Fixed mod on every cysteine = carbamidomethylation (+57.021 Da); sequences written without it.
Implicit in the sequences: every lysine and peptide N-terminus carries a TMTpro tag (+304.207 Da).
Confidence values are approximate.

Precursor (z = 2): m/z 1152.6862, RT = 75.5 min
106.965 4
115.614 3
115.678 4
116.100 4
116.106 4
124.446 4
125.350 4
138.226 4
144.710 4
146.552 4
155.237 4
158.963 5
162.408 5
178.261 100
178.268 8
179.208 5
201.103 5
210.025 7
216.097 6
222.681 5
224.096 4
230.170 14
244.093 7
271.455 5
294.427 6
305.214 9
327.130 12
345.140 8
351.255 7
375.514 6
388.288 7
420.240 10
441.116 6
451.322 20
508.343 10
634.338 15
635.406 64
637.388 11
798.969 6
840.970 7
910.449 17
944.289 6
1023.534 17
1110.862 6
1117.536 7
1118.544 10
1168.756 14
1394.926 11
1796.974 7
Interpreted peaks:
tag ion: 305.214
b_1: 420.240
y_1: 451.322
y_2: 508.343
b_3: 634.338
y_3: 637.388
b_5: 910.449
b_6: 1023.534
y_5: 1168.756
y_7: 1394.926
Match: DVDFELIKVEGK (99%)
Chemical formula: C87[13C]21H177N17[15N]6O30
Calculated monoisotopic mass: 2303.3558 Da
Explained intensity: 26%
Protein match: T-complex protein 1 subunit epsilon (Cct5, P80316)
Position in protein: 203-214

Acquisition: The sample was sourced from Mus musculus. Sample conditions: material: heart. Protease for the digest: trypsin. The peptide ions were fragmented by HCD; the mass spectrometer was Orbitrap Fusion Lumos.